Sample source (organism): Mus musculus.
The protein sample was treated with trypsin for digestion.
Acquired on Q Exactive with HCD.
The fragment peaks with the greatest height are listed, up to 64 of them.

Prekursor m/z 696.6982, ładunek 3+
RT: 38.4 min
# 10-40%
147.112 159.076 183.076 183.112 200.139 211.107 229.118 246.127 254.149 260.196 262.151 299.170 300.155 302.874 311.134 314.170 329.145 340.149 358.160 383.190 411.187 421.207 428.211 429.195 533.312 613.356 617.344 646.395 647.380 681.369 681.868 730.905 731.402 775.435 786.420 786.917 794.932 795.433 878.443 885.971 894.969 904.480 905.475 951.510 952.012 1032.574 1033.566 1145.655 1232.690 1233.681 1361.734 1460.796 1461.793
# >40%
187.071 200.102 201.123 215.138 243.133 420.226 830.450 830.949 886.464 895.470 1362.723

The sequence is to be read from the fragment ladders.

The neutral mass of the precursor (m/z 696.6982, 3+) is 2087.073 Da.

Starting from water plus a proton (19.018), the y series reads from the C-terminus:
y1 147.112: +128.094 = K
y2 260.196: +113.084 = L/I
y3 420.226: +160.030 = C(+57.02)
y4 533.312: +113.086 = L/I
y5 646.395: +113.083 = L/I
y6 775.435: +129.040 = E
y7 904.480: +129.045 = E
y8 1032.574: +128.094 = K
y9 1145.655: +113.081 = L/I
y10 1232.690: +87.035 = S
y11 1361.734: +129.044 = E
y12 1460.796: +99.062 = V
Between the last y ion and the whole peptide (MH+): 627.28 = a stretch of undetermined residues

b fragments, read from the N-terminus, starting with one proton (1.007):
b? 187.071: +186.064 = a gap that may be W, or A + D, or E + G (this step gives no order)
b? 300.155: +113.084 = L/I
b? 429.195: +129.040 = E

Between the cleavages of b 429.195 and y 1460.796, by the precursor mass: 199.10 = a gap that may be A + Q (this step gives no order)

That gives <186.064>LE<199.10>VESLKEELLC(+57.02)LK; these steps do not settle the rest. L stands for leucine or isoleucine, which have the same mass.

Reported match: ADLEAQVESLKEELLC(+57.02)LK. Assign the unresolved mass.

- AD: calculated 186.064, observed 186.064
- AQ: calculated 199.096, observed 199.10
Peptide mass: 2087.082 Da (calculated).

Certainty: 99%
Explained peaks:
m/z 147.112: y1
m/z 159.076: a2
m/z 187.071: b2
m/z 260.196: y2
m/z 299.170: int AQV
m/z 300.155: b3
m/z 311.134: int EAQ-H2O
m/z 314.170: int LEA
m/z 329.145: int EAQ
m/z 340.149: int DLE-H2O
m/z 358.160: int DLE
m/z 411.187: b4-H2O
m/z 420.226: y3
m/z 428.211: int EAQV
m/z 429.195: b4
m/z 533.312: y4
m/z 646.395: y5
m/z 681.369: y11²⁺
m/z 730.905: y12²⁺
m/z 775.435: y6
m/z 786.420: y13-NH3²⁺
m/z 786.917: y13-NH3²⁺ 13C
m/z 794.932: y13²⁺
m/z 795.433: y13²⁺ 13C
m/z 830.450: y14²⁺
m/z 830.949: y14²⁺ 13C
m/z 885.971: y15-H2O²⁺
m/z 886.464: y7-H2O
m/z 894.969: y15²⁺
m/z 904.480: y7
m/z 951.510: y16²⁺
m/z 952.012: y16²⁺ 13C
m/z 1032.574: y8
m/z 1145.655: y9
m/z 1232.690: y10
m/z 1361.734: y11
m/z 1460.796: y12
m/z 1461.793: y12 13C